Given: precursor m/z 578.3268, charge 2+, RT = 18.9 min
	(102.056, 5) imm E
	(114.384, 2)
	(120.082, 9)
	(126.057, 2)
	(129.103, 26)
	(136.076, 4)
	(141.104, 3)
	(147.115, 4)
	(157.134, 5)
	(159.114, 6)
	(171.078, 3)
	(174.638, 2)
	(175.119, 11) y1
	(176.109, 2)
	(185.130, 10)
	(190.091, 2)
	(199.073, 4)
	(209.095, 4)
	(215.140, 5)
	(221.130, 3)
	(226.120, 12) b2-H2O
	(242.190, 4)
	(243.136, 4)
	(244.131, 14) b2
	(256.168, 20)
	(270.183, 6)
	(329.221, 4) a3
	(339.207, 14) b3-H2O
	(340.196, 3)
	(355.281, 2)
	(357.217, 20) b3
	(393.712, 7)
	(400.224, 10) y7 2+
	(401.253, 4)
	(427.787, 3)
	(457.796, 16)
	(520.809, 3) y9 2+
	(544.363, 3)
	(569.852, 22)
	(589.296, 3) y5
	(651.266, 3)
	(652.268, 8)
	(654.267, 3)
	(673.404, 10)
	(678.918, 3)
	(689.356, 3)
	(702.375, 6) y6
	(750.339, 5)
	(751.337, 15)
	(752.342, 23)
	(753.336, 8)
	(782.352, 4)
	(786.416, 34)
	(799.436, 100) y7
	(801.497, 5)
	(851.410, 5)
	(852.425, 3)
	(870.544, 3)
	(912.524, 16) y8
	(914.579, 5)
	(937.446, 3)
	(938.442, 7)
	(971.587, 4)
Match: DKLPLADVER - 99%
Theoretical neutral mass: 1154.6295 Da
Precursor error: +8.2 ppm
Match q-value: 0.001
Precursor neutral mass: 1154.639 Da

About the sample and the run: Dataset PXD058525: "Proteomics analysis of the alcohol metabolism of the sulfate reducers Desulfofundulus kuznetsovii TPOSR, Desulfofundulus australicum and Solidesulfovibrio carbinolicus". Peptides were produced with trypsin as the protease. Spectra were acquired by HCD fragmentation; the instrument was Orbitrap Exploris 480.